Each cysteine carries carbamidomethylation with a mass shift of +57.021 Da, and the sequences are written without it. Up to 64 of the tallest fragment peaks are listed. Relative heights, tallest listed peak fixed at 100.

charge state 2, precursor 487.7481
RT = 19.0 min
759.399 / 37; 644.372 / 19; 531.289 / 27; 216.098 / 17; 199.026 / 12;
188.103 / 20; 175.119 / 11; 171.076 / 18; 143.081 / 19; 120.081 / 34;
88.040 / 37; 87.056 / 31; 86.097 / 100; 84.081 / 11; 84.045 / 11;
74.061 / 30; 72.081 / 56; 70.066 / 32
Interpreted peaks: [(175.119, "y1 +R"), (531.289, "y4 +NLE"), (644.372, "y5 +L"), (759.399, "y6 +D"), (216.098, "b2 +NT"), (87.056, "a1"), (188.103, "a2"), (74.061, "immonium T"), (84.045, "immonium E-H2O"), (86.097, "immonium L/I"), (88.040, "immonium D")]
Leading candidate: NTDLNLER
Confidence: confident, 99%
Chemical formula: C39H67N13O16 | Monoisotopic mass: 973.4829 Da | Explained intensity: 65% | Backbone bonds with an ion: 4 of 7 | From protein: Myosin-9 (MYH9, P35579) | Species: Homo sapiens | Measured neutral mass: 973.482 Da | Cleavage: one end was not made by the enzyme

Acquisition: The sample analysed here came from Homo sapiens. The sample: material: neutrophil extracellular trap proteins (nuclease-released); treatment: A23187 (calcium ionophore); dose: 3.8 µM; time: 4 h stimulation; medium: RPMI 1640 with 2% human AB serum. Protease used: trypsin. Spectra from Q Exactive.